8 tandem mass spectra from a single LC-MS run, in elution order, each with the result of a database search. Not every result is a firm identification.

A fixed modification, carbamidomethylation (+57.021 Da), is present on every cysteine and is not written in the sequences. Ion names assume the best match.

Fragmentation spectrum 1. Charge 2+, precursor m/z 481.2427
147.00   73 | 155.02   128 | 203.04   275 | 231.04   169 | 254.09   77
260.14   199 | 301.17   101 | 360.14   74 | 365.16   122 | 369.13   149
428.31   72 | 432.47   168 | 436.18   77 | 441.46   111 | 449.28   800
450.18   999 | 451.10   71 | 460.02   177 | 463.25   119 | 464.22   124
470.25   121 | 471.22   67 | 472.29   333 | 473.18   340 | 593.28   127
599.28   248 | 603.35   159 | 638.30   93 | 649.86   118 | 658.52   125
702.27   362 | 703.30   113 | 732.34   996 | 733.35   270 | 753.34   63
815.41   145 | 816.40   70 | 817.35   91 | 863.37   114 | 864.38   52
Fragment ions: {"147.00": "y1 +K", "260.14": "y2 +I", "593.28": "y5 +M(ox)GE", "254.09": "b2 +RP", "369.13": "b3 +D", "702.27": "b6 +M(ox)GE", "815.41": "b7 +I", "428.31": "y4-H2O", "472.29": "p-H2O^2", "473.18": "p-NH3^2", "703.30": "b6 M+1", "816.40": "b7 M+1"}
Suggested sequence: RPDM(ox)GEIK [90%]
Precursor error: +1.0 ppm | Share of listed intensity explained: 25% | Order not fixed by the main ion series: R1-P2, M4-E6

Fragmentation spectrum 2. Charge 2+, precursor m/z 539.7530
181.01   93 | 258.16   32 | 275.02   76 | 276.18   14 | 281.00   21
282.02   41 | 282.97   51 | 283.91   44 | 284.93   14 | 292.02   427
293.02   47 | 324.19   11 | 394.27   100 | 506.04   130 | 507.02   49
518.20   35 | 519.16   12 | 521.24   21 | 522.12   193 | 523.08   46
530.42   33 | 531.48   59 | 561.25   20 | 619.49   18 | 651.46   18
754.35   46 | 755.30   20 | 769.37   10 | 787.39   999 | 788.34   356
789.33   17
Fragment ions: {"518.20": "y4", "787.39": "y7 +PAT", "394.27": "y7^2", "292.02": "b2 +YQ", "561.25": "b5 +PAT", "769.37": "y7-H2O", "275.02": "b2-NH3", "754.35": "b7-H2O", "519.16": "y4 M+1", "788.34": "y7 M+1"}
Suggested sequence: YQPATPNCK [90%]
Precursor error: +0.1 ppm | Share of listed intensity explained: 68% | Order not fixed by the main ion series: Y1-Q2, P3-T5, P6-K9

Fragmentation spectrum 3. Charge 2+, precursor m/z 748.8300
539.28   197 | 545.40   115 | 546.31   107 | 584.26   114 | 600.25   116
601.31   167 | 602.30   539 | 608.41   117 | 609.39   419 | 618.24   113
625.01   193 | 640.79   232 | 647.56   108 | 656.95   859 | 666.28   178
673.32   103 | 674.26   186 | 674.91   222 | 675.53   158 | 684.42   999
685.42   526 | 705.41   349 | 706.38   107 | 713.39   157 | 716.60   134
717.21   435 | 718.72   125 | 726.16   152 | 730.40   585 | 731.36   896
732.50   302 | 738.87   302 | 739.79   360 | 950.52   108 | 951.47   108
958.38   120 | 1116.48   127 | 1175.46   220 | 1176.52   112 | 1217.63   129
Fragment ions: {"539.28": "y5", "1175.46": "y10", "656.95": "y11^2 +H", "713.39": "y12^2 +L", "584.26": "b5", "958.38": "b8 +MQD", "1116.48": "b10 +GT", "739.79": "p-H2O^2", "1176.52": "y10 M+1"}
Suggested sequence: ALHDM(ox)MQDGTYAK [75%]; ALHDMM(ox)QDGTYAK [20%]
The peaks do not settle the modification site.

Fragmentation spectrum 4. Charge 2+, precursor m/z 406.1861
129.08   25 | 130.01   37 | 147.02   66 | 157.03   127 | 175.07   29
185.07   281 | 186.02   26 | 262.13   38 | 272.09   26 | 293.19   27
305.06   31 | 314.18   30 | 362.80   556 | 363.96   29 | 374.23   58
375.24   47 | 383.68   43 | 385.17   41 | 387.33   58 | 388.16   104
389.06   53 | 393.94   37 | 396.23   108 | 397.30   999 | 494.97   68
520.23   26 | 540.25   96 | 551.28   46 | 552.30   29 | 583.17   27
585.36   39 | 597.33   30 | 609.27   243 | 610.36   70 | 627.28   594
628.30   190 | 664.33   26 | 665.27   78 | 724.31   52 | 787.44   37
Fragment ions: {"147.02": "y1 +K", "262.13": "y2 +D", "540.25": "y4 +MF", "627.28": "y5 +S", "314.18": "y5^2", "724.31": "y6 +P", "362.80": "y6^2", "185.07": "b2 +SP", "272.09": "b3 +S", "665.27": "b6 +MFD", "129.08": "y1-H2O", "130.01": "y1-NH3", "609.27": "y5-H2O", "385.17": "b4-H2O", "157.03": "a2", "397.30": "p-H2O^2", "610.36": "y5-H2O M+1", "628.30": "y5 M+1"}
Suggested sequence: SPSMFDK [99%]
Precursor error: -0.7 ppm | Share of listed intensity explained: 78% | Order not fixed by the main ion series: M4-F5

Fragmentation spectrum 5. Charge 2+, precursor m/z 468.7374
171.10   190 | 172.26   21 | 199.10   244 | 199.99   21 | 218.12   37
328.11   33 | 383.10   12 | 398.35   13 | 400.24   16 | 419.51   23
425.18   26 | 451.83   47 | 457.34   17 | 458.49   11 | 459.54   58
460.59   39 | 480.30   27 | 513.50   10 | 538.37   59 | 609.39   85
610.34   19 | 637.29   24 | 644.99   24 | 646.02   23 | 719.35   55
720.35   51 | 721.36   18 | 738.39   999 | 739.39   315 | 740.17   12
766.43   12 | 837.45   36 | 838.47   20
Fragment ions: {"218.12": "y2 +AK", "480.30": "y4 +FD", "609.39": "y5 +E", "738.39": "y6 +E", "837.45": "y7 +V", "199.10": "b2 +VV", "328.11": "b3 +E", "457.34": "b4 +E", "719.35": "b6 +FD", "171.10": "a2", "610.34": "y5 M+1", "739.39": "y6 M+1", "838.47": "y7 M+1"}
Suggested sequence: VVEEFDAK [99%]
Precursor error: +0.3 ppm | Share of listed intensity explained: 80% | Order not fixed by the main ion series: F5-D6, A7-K8

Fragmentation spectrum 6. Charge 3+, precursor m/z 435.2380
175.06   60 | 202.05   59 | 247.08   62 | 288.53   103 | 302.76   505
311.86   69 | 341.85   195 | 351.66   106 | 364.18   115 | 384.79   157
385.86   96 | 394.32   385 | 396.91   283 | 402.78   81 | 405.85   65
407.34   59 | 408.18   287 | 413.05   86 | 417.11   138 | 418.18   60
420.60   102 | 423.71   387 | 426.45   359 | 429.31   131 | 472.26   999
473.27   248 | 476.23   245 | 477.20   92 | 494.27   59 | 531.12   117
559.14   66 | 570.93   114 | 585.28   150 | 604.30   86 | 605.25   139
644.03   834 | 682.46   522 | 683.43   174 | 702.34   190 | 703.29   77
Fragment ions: {"472.26": "y4", "585.28": "y5 +L", "682.46": "y6 +P", "341.85": "y6^2", "405.85": "y7^2 +Q", "531.12": "y9^2 +LH", "494.27": "b4", "311.86": "b5^2 +Q", "417.11": "b7^2 +PL", "396.91": "y7-H2O^2", "476.23": "b4-H2O", "604.30": "b5-H2O", "302.76": "b5-H2O^2", "429.31": "p-H2O^3", "473.27": "y4 M+1", "683.43": "y6 M+1"}
Suggested sequence: QDLHQPLPVEK [98%]
Precursor error: -0.8 ppm | Share of listed intensity explained: 49% | Order not fixed by the main ion series: Q1-D2, L3-H4, P8-K11

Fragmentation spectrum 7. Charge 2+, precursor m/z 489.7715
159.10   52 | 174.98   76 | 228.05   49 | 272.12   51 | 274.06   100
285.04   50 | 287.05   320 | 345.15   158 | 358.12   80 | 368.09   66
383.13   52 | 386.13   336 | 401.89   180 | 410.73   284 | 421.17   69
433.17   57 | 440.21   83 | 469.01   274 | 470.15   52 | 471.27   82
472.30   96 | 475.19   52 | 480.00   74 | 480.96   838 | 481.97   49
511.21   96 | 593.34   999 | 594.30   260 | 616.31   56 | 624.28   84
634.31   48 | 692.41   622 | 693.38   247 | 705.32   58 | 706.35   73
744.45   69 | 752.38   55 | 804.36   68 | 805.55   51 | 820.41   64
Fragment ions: {"174.98": "y1 +R", "274.06": "y2 +V", "345.15": "y3 +A", "593.34": "y5 +TF", "692.41": "y6 +V", "820.41": "y7 +Q", "410.73": "y7^2", "159.10": "b2 +TG", "287.05": "b3 +Q", "386.13": "b4 +V", "634.31": "b6 +TF", "705.32": "b7 +A", "804.36": "b8 +V", "475.19": "y4-NH3", "401.89": "y7-H2O^2", "368.09": "b4-H2O", "616.31": "b6-H2O", "358.12": "a4", "480.96": "p-H2O^2", "594.30": "y5 M+1", "693.38": "y6 M+1"}
Suggested sequence: TGQVTFAVR [99%]
Precursor error: -1.0 ppm | Share of listed intensity explained: 77% | Order not fixed by the main ion series: T1-G2, T5-F6

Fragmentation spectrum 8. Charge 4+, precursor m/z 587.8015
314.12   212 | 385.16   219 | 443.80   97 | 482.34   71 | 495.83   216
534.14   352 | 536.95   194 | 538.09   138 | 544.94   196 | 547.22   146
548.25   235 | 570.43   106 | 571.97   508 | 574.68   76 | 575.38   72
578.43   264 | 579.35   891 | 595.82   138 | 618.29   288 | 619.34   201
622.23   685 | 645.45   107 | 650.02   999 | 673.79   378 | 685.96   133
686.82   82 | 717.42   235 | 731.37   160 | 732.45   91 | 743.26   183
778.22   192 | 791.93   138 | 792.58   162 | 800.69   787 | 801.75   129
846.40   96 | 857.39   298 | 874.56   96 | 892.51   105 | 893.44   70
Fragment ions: {"482.34": "y4", "645.45": "y5 +Y", "443.80": "y7^2 +KL", "536.95": "y9^2 +AD", "622.23": "y11^2 +AV", "685.96": "y12^2 +Q", "743.26": "y13^2 +N", "495.83": "y13^3", "800.69": "y14^2 +D", "534.14": "y14^3", "857.39": "y15^2 +I", "571.97": "y15^3", "892.51": "y16^2 +A", "650.02": "y17^3 +Y", "314.12": "b3-NH3", "385.16": "b4-NH3", "547.22": "b5-H2O", "548.25": "b5-NH3", "618.29": "b6-H2O", "731.37": "b7-H2O", "846.40": "b8-H2O", "544.94": "b10-H2O^2", "732.45": "b7-H2O M+1"}
Suggested sequence: QAMAYAIDNQAVADKLYHGLR [99%]
Precursor error: +1.1 ppm | Share of listed intensity explained: 65% | Order not fixed by the main ion series: Q1-A4, A11-V12, A13-D14, K15-L16, H18-R21

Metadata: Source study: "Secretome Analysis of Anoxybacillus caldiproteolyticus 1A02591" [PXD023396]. The sample was prepared from Thermaerobacillus caldiproteolyticus. Recorded for this sample: strain: 1A02591; material: culture supernatant (secretome); medium: casein medium (0.3% casein, 0.2% yeast extract, artificial seawater, pH 7.5); time: 12 h growth at 55°C; extract: TCA/acetone precipitated proteins, trypsin digest; genome: JAEILW000000000. The peptides result from digestion with trypsin. Instrument: LTQ Orbitrap Elite; fragmentation: CID. Fragment tolerance: 0.5 m/z.